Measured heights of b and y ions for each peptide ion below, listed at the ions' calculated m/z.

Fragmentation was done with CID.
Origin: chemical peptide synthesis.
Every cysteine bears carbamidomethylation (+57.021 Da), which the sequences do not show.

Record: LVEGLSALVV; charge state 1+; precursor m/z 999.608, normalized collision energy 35
<330.239, 1> y3
<399.224, 3> b4
<488.308, 3> y5
<512.308, 2> b5
<599.340, 2> b6
<601.392, 6> y6
<670.377, 20> b7
<783.461, 56> b8
<787.456, 5> y8
<882.529, 100> b9
<886.524, 1> y9

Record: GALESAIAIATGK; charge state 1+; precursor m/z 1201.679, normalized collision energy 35
<371.193, 2> b4
<376.219, 8> y4
<458.225, 1> b5
<489.303, 25> y5
<529.262, 11> b6
<560.340, 46> y6
<642.346, 21> b7
<673.424, 20> y7
<713.383, 100> b8
<744.461, 10> y8
<826.467, 63> b9
<831.493, 30> y9
<897.504, 39> b10
<960.536, 12> y10
<998.552, 19> b11
<1055.573, 13> b12
<1073.620, 18> y11
<1144.657, 2> y12

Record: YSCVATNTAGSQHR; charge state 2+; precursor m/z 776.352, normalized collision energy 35
<251.103, 2> b2
<312.178, 8> y2
<411.133, 12> b3
<440.236, 10> y3
<486.236, 2> y9^2
<510.202, 9> b4
<521.755, 4> y10^2
<527.268, 15> y4
<571.289, 5> y11^2
<581.239, 8> b5
<584.290, 55> y5
<651.304, 48> y12^2
<655.327, 42> y6
<682.286, 4> b6
<689.296, 1> b13^2
<694.820, 15> y13^2
<756.375, 39> y7
<796.329, 4> b7
<870.418, 48> y8
<897.377, 5> b8
<968.414, 5> b9
<971.465, 84> y9
<1025.436, 15> b10
<1042.502, 100> y10
<1112.468, 2> b11
<1141.571, 20> y11
<1240.526, 2> b12
<1301.602, 2> y12
<1377.585, 11> b13
<1388.634, 1> y13

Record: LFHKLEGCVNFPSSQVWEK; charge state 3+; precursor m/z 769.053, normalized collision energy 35
<261.160, 3> b2
<276.155, 2> y2
<281.155, 1> y4^2
<320.202, 1> b5^2
<345.184, 1> y5^2
<384.724, 2> b6^2
<398.219, 4> b3
<432.217, 1> y7^2
<462.235, 9> y3
<480.743, 27> y8^2
<493.250, 4> b8^2
<526.314, 4> b4
<542.784, 10> b9^2
<554.277, 10> y9^2
<561.303, 6> y4
<599.805, 23> b10^2
<611.299, 4> y10^2
<639.398, 5> b5
<660.833, 7> y11^2
<673.340, 100> b11^2
<689.362, 8> y5
<740.848, 7> y12^2
<765.382, 1> b13^2
<768.440, 1> b6
<769.359, 1> y13^2
<776.394, 4> y6
<808.898, 2> b14^2
<825.462, 4> b7
<863.426, 12> y7
<872.927, 5> b15^2
<954.470, 8> y16^2
<960.479, 98> y8
<985.492, 6> b8
<1022.999, 7> y17^2
<1080.023, 6> b18^2
<1084.561, 5> b9
<1096.533, 1> y18^2
<1107.547, 13> y9
<1198.604, 6> b10
<1221.590, 7> y10
<1320.658, 1> y11
<1345.672, 7> b11
<1480.689, 1> y12

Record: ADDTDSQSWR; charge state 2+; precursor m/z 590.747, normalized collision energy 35
<175.119, 11> y1
<187.071, 10> b2
<302.098, 24> b3
<332.164, 7> y5^2
<361.198, 50> y2
<389.678, 1> y6^2
<403.146, 38> b4
<440.201, 4> y7^2
<448.230, 100> y3
<497.715, 28> y8^2
<518.173, 53> b5
<555.228, 15> y9^2
<576.289, 41> y4
<605.205, 9> b6
<663.321, 91> y5
<733.263, 45> b7
<778.348, 97> y6
<820.296, 24> b8
<879.396, 50> y7
<994.422, 37> y8
<1006.375, 22> b9
<1109.449, 2> y9

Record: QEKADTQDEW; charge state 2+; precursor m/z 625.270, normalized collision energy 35
<205.097, 59> y1
<258.108, 9> b2
<334.140, 14> y2
<386.203, 3> b3
<401.190, 1> b7^2
<449.167, 34> y3
<457.241, 11> b4
<458.704, 14> b8^2
<496.720, 15> y8^2
<523.225, 100> b9^2
<561.241, 9> y9^2
<572.267, 26> b5
<577.225, 22> y4
<673.315, 5> b6
<678.273, 32> y5
<793.300, 7> y6
<801.374, 22> b7
<864.337, 14> y7
<916.401, 30> b8
<992.432, 10> y8
<1045.443, 59> b9
<1121.475, 3> y9

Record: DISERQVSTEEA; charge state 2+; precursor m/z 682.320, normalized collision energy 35
<219.098, 4> y2
<229.118, 1> b2
<316.150, 1> b3
<348.140, 5> y3
<365.180, 1> b6^2
<414.714, 1> b7^2
<445.193, 1> b4
<449.188, 9> y4
<458.230, 1> b8^2
<460.228, 1> y8^2
<508.754, 1> b9^2
<524.749, 1> y9^2
<536.220, 39> y5
<568.265, 10> y10^2
<573.275, 11> b10^2
<601.294, 5> b5
<624.807, 1> y11^2
<635.288, 6> y6
<637.797, 100> b11^2
<729.353, 8> b6
<763.347, 3> y7
<828.421, 79> b7
<915.453, 22> b8
<919.448, 3> y8
<1016.501, 22> b9
<1048.491, 2> y9
<1135.523, 5> y10
<1145.543, 28> b10
<1274.586, 1> b11

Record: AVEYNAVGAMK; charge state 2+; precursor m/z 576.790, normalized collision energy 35
<171.113, 9> b2
<253.144, 1> y5^2
<278.153, 10> y2
<288.662, 1> y6^2
<300.155, 11> b3
<345.684, 1> y7^2
<349.190, 10> y3
<406.212, 47> y4
<427.215, 1> y8^2
<463.219, 11> b4
<491.737, 41> y9^2
<505.280, 22> y5
<541.271, 7> y10^2
<648.299, 9> b6
<690.360, 32> y7
<747.367, 16> b7
<804.389, 4> b8
<853.424, 60> y8
<875.426, 13> b9
<982.466, 100> y9
<1006.466, 10> b10
<1081.535, 1> y10

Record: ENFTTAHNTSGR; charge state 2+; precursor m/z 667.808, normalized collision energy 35
<232.140, 14> y2
<244.093, 16> b2
<319.172, 12> y3
<336.165, 11> y6^2
<391.161, 10> b3
<420.220, 31> y4
<422.207, 12> y8^2
<458.201, 5> b8^2
<472.731, 44> y9^2
<492.209, 10> b4
<534.263, 90> y5
<546.265, 100> y10^2
<552.241, 5> b10^2
<580.752, 8> b11^2
<593.257, 9> b5
<603.286, 51> y11^2
<671.322, 11> y6
<742.359, 88> y7
<801.353, 34> b7
<843.407, 92> y8
<915.396, 15> b8
<944.454, 65> y9
<1016.443, 12> b9
<1091.523, 17> y10
<1103.475, 7> b10
<1160.497, 12> b11

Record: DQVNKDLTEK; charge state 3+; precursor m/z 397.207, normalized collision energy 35
<147.113, 1> y1
<189.105, 1> y3^2
<244.093, 19> b2
<276.155, 2> y2
<293.153, 1> b5^2
<303.161, 1> y5^2
<343.161, 4> b3
<350.667, 6> b6^2
<367.208, 4> y6^2
<377.203, 19> y3
<407.209, 2> b7^2
<424.230, 15> y7^2
<457.204, 2> b4
<473.764, 100> y8^2
<490.287, 5> y4
<522.254, 1> b9^2
<537.793, 2> y9^2
<585.299, 1> b5
<605.314, 4> y5
<700.326, 3> b6
<733.409, 1> y6
<813.410, 1> b7
<847.452, 1> y7
<914.458, 1> b8

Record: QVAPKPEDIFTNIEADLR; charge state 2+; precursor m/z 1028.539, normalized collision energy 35
<288.203, 10> y2
<299.171, 1> b3
<396.224, 1> b4
<403.230, 3> y3
<474.267, 10> y4
<524.319, 2> b5
<563.301, 1> b10^2
<596.322, 1> y10^2
<603.310, 10> y5
<621.372, 1> b6
<716.394, 6> y6
<718.357, 1> y12^2
<727.388, 1> b13^2
<750.414, 2> b7
<766.883, 16> y13^2
<827.428, 6> b15^2
<830.437, 18> y7
<830.931, 18> y14^2
<865.441, 7> b8
<879.457, 53> y15^2
<884.941, 2> b16^2
<914.976, 32> y16^2
<931.484, 13> y8
<941.483, 2> b17^2
<964.510, 8> y17^2
<978.525, 3> b9
<1078.553, 22> y9
<1125.594, 2> b10
<1191.637, 56> y10
<1226.642, 2> b11
<1306.664, 17> y11
<1340.684, 1> b12
<1435.706, 4> y12
<1453.769, 2> b13
<1532.759, 100> y13
<1582.811, 2> b14
<1653.848, 1> b15
<1660.854, 3> y14
<1757.907, 12> y15
<1768.875, 9> b16
<1828.944, 2> y16
<1881.959, 1> b17
<1928.012, 1> y17

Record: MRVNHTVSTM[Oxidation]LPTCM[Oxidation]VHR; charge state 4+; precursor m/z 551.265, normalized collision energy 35
<175.119, 7> y1
<186.765, 1> y4^3
<206.127, 2> y3^2
<240.109, 1> y5^3
<247.127, 1> b6^3
<251.134, 2> b4^2
<273.792, 1> y6^3
<279.644, 1> y4^2
<280.150, 1> b7^3
<288.149, 2> b2
<309.161, 1> b8^3
<312.178, 14> y2
<319.663, 16> b5^2
<343.837, 3> y8^3
<359.660, 12> y5^2
<370.187, 62> b6^2
<387.217, 4> b3
<411.246, 25> y3
<419.721, 23> b7^2
<426.531, 12> y10^3
<429.550, 4> b11^3
<455.542, 1> y11^3
<458.710, 60> y7^2
<461.901, 6> b12^3
<463.237, 8> b8^2
<488.565, 3> y12^3
<495.583, 28> b13^3
<501.260, 8> b4
<513.761, 15> b9^2
<515.252, 28> y8^2
<522.248, 18> y13^3
<558.282, 9> y4
<587.279, 47> b10^2
<588.770, 11> y9^2
<597.938, 3> b15^3
<605.948, 5> y15^3
<630.961, 6> b16^3
<638.319, 23> b5
<639.294, 22> y10^2
<643.821, 49> b11^2
<676.648, 20> b17^3
<682.810, 100> y11^2
<692.347, 2> b12^2
<718.312, 22> y5
<732.344, 66> y12^2
<739.367, 4> b6
<742.871, 8> b13^2
<782.868, 25> y13^2
<819.360, 11> y6
<822.886, 3> b14^2
<838.435, 4> b7
<851.397, 1> y14^2
<896.404, 4> b15^2
<916.413, 33> y7
<925.467, 2> b8
<945.938, 2> b16^2
<957.953, 1> y16^2
<1014.468, 1> b17^2
<1029.497, 1> y8
<1173.550, 1> b10
<1176.532, 1> y9

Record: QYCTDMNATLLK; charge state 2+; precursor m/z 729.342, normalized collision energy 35
<260.197, 28> y2
<292.129, 18> b2
<330.208, 1> y6^2
<373.281, 22> y3
<452.160, 24> b3
<453.242, 6> y8^2
<474.329, 48> y4
<545.366, 37> y5
<553.208, 6> b4
<583.781, 67> y10^2
<659.409, 82> y6
<665.312, 18> y11^2
<668.234, 10> b5
<790.449, 86> y7
<799.275, 3> b6
<905.476, 84> y8
<913.318, 4> b7
<984.355, 7> b8
<1006.524, 100> y9
<1085.403, 3> b9
<1166.554, 69> y10
<1198.487, 7> b10
<1311.571, 9> b11
<1329.618, 2> y11

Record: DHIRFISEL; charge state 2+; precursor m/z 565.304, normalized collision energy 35
<253.093, 28> b2
<261.145, 2> y2
<261.643, 1> b4^2
<335.177, 2> b5^2
<348.177, 14> y3
<366.177, 17> b3
<382.719, 1> y6^2
<391.719, 8> b6^2
<435.235, 13> b7^2
<439.261, 1> y7^2
<461.261, 2> y4
<499.756, 100> b8^2
<507.790, 25> y8^2
<522.278, 12> b4
<608.329, 4> y5
<669.347, 5> b5
<764.430, 28> y6
<782.431, 53> b6
<869.463, 12> b7
<877.514, 29> y7
<998.505, 9> b8